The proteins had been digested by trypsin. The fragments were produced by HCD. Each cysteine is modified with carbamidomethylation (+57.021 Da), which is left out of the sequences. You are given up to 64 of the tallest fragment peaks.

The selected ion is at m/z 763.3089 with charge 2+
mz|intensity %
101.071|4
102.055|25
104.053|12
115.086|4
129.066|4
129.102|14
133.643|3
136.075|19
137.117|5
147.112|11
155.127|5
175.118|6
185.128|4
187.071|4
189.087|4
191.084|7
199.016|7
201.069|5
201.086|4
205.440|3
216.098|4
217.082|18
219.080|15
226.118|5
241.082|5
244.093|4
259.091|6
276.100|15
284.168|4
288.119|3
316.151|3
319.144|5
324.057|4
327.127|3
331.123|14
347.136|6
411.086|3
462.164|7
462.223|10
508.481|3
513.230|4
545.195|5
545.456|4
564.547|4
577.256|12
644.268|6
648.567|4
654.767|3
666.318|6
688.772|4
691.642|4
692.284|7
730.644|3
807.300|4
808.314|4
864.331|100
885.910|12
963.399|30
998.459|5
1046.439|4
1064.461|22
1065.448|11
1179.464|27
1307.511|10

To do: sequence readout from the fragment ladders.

For precursor m/z 763.3089 and charge 2+: neutral mass 1524.603 Da.

From the C-terminus, the y series, with water plus one proton (19.018) as its origin:
y1 175.118: +156.100 = R
y? 462.223: +287.105 = a gap that this step does not resolve
y? 577.256: +115.033 = D
y? 692.284: +115.028 = D
y? 807.300: +115.016 = D
y? 864.331: +57.031 = G
y? 963.399: +99.068 = V
y? 1064.461: +101.062 = T
The whole peptide (MH+) lies 461.15 above the last y ion, matching a gap that this step does not resolve

b series (read from the N-terminus; start 1.007, a proton):
b2 219.080: +218.073 = a gap consistent with A + M(+15.99), or M + S
b3 276.100: +57.020 = G
b4 347.136: +71.036 = A
b5 462.164: +115.028 = D

Combined: [218.073]GADTVGDDD[287.105]R. These steps give only the mass of each gap.

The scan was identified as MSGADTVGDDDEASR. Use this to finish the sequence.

Gap 218.073 -> MS (218.073)
Gap 287.105 -> EAS (287.112)
Calculated mass 1524.600 Da; observed 1524.603 Da.

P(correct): 99%
Identified fragments: y8 = 864.331 | y9 = 963.399 | y11 = 1179.464 | imm(E) = 102.055 | y10 = 1064.461 | int. DT = 217.082 | b2 = 219.080 | b3 = 276.100 | int. SGAD = 331.123 | imm(M) = 104.053 | y5 = 577.256 | y13 = 1307.511 | y4 = 462.223 | a2 = 191.084 | b5 = 462.164 | y6 = 692.284 | y1 = 175.118 | b4 = 347.136 | b7-H2O = 644.268 | b6-H2O = 545.195 | b2-H2O = 201.069 | a4 = 319.144 | int. GA-CO = 101.071 | y10-H2O = 1046.439 | int. DT-CO = 189.087 | y7 = 807.300 | int. SGA = 216.098 | int. GAD = 244.093 | int. EA = 201.086 | int. AD = 187.071 | int. GA = 129.066 | y14-H2O++ = 688.772 | int. DTV = 316.151 | int. ADT = 288.119